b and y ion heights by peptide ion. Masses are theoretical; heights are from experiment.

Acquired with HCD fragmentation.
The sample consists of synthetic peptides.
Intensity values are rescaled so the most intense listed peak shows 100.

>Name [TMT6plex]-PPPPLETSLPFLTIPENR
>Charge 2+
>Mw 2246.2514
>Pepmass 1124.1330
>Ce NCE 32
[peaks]
1. 175.119 <30> <y1>
2. 289.162 <52> <y2>
3. 327.223 <60> <b1>
4. 424.276 <38> <b2>
5. 515.257 <100> <y4>
6. 628.341 <21> <y5>
7. 729.389 <20> <y6>
8. 842.473 <8> <y7>
9. 860.508 <37> <b6>
10. 912.499 <46> <y16²⁺>
11. 961.025 <54> <y17²⁺>
12. 989.541 <8> <y8>
13. 1048.588 <17> <b8>
14. 1086.594 <62> <y9>
15. 1161.672 <68> <b9>
16. 1199.678 <10> <y10>
17. 1387.758 <19> <y12>
18. 1516.801 <12> <y13>
19. 1726.937 <10> <y15>
20. 1733.009 <14> <b14>
21. 1823.990 <15> <y16>
22. 1921.043 <24> <y17>

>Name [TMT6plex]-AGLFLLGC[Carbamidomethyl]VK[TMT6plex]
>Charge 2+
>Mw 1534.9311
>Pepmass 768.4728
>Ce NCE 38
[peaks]
1. 301.207 <38> <b1>
2. 358.229 <45> <b2>
3. 376.276 <70> <y1>
4. 471.313 <77> <b3>
5. 475.344 <24> <y2>
6. 618.381 <100> <b4>
7. 635.375 <24> <y3>
8. 692.396 <98> <y4>
9. 731.465 <79> <b5>
10. 805.480 <63> <y5>
11. 844.549 <41> <b6>
12. 901.571 <17> <b7>
13. 918.564 <33> <y6>
14. 1061.602 <18> <b8>
15. 1065.633 <29> <y7>
16. 1160.670 <7> <b9>
17. 1178.717 <9> <y8>
18. 1235.738 <19> <y9>

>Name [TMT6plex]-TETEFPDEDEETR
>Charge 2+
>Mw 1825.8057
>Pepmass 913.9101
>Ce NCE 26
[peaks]
1. 175.119 <23> <y1>
2. 276.167 <80> <y2>
3. 331.218 <23> <b1>
4. 405.209 <22> <y3>
5. 460.260 <44> <b2>
6. 534.252 <99> <y4>
7. 561.308 <18> <b3>
8. 649.279 <24> <y5>
9. 690.351 <70> <b4>
10. 778.321 <100> <y6>
11. 837.419 <88> <b5>
12. 934.472 <3> <b6>
13. 990.401 <55> <y8>
14. 1049.499 <80> <b7>
15. 1137.469 <41> <y9>
16. 1178.542 <19> <b8>
17. 1266.512 <12> <y10>
18. 1293.568 <63> <b9>
19. 1367.560 <28> <y11>
20. 1422.611 <14> <b10>
21. 1496.602 <15> <y12>
22. 1551.654 <34> <b11>
23. 1652.701 <8> <b12>

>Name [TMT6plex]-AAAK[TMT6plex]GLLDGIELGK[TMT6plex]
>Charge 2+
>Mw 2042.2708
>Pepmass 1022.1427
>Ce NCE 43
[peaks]
1. 301.207 <78> <b1>
2. 372.244 <79> <b2>
3. 376.276 <71> <y1>
4. 433.297 <100> <y2>
5. 443.282 <61> <b3>
6. 542.368 <4> <b7²⁺>
7. 546.381 <66> <y3>
8. 599.882 <37> <b8²⁺>
9. 628.392 <25> <b9²⁺>
10. 675.424 <37> <y4>
11. 684.934 <8> <b10²⁺>
12. 749.456 <11> <b11²⁺>
13. 788.508 <9> <y5>
14. 800.539 <54> <b4>
15. 801.006 <5> <y11²⁺>
16. 845.529 <85> <y6>
17. 857.561 <55> <b5>
18. 872.043 <4> <y13²⁺>
19. 960.556 <16> <y7>
20. 970.645 <36> <b6>
21. 1073.640 <12> <y8>
22. 1083.729 <14> <b7>
23. 1186.724 <6> <y9>
24. 1198.756 <67> <b8>
25. 1243.746 <15> <y10>
26. 1255.777 <17> <b9>
27. 1368.861 <7> <b10>
28. 1497.904 <4> <b11>

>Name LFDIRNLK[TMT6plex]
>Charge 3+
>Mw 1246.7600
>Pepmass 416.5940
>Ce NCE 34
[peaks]
1. 261.160 <2> <b2>
2. 376.276 <11> <y1>
3. 380.256 <5> <y4²⁺>
4. 436.798 <100> <y5²⁺>
5. 489.360 <2> <y2>
6. 494.311 <63> <y6²⁺>
7. 567.845 <52> <y7²⁺>
8. 603.403 <6> <y3>

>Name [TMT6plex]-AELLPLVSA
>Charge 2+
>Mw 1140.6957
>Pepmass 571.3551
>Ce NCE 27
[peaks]
1. 177.087 <44> <y2>
2. 276.155 <11> <y3>
3. 430.250 <2> <b2>
4. 486.292 <12> <y5>
5. 543.334 <10> <b3>
6. 656.418 <100> <b4>
7. 753.471 <2> <b5>
8. 866.555 <79> <b6>
9. 965.623 <24> <b7>

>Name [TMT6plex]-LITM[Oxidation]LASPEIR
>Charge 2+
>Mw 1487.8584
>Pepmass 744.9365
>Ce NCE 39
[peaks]
1. 175.119 <53> <y1>
2. 288.203 <100> <y2>
3. 343.254 <95> <b1>
4. 456.338 <41> <b2>
5. 514.298 <16> <y4>
6. 557.386 <19> <b3>
7. 601.330 <8> <y5>
8. 672.367 <11> <y6>
9. 704.421 <12> <b4>
10. 785.452 <9> <y7>
11. 817.505 <4> <b5>
12. 888.543 <4> <b6>
13. 932.487 <1> <y8>
14. 975.575 <3> <b7>
15. 1033.535 <2> <y9>
16. 1146.619 <1> <y10>
17. 1201.670 <2> <b9>

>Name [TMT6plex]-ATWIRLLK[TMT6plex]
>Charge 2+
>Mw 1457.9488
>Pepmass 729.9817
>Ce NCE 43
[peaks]
1. 301.207 <87> <b1>
2. 376.276 <48> <y1>
3. 402.255 <100> <b2>
4. 429.263 <6> <b5²⁺>
5. 489.360 <22> <y2>
6. 588.334 <83> <b3>
7. 602.444 <19> <y3>
8. 701.418 <36> <b4>
9. 758.545 <3> <y4>
10. 857.519 <13> <b5>
11. 970.604 <3> <b6>
12. 1083.688 <3> <b7>
13. 1158.756 <3> <y7>